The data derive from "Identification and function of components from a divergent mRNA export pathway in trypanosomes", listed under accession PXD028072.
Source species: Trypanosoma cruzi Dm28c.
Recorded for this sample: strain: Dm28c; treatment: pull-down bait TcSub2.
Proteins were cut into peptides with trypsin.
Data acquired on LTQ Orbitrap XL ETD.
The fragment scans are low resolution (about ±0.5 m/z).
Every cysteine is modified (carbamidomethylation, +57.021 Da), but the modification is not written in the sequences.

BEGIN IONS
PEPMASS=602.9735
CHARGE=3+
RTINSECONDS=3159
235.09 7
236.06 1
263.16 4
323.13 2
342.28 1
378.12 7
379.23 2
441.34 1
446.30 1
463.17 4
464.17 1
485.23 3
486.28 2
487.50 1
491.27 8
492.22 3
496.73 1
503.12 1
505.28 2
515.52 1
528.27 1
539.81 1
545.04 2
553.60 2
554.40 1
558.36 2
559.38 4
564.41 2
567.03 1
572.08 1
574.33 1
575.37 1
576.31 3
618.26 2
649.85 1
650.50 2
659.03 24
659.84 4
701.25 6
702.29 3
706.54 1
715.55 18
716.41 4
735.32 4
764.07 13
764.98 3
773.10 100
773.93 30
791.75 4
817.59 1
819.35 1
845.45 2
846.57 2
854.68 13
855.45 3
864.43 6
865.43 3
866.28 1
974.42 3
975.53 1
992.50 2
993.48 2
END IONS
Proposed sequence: VYDIIPNKYDTFYR
Confidence in the match: 99%
Elemental formula: C86H123N19O24 | Calculated monoisotopic mass: 1805.8988 Da | Precursor error: -0.1 ppm | Bond coverage: 7 of 13 | Neutral mass: 1805.899 Da | Order not shown by the fragments: I5-K8, Y9-T11, Y13-R14
Annotation: 485.23 [y3] | 864.43 [y6] | 659.03 [y10++] | 715.55 [y11++] | 773.10 [y12++] | 854.68 [y13++] | 263.16 [b2] | 378.12 [b3] | 491.27 [b4] | 735.32 [b12++] | 974.42 [y7-H2O] | 764.07 [y12-H2O++] | 235.09 [a2] | 576.31 [a5] | 379.23 [b3 13C] | 492.22 [b4 13C] | 865.43 [y6 13C] | 975.53 [y7-H2O 13C]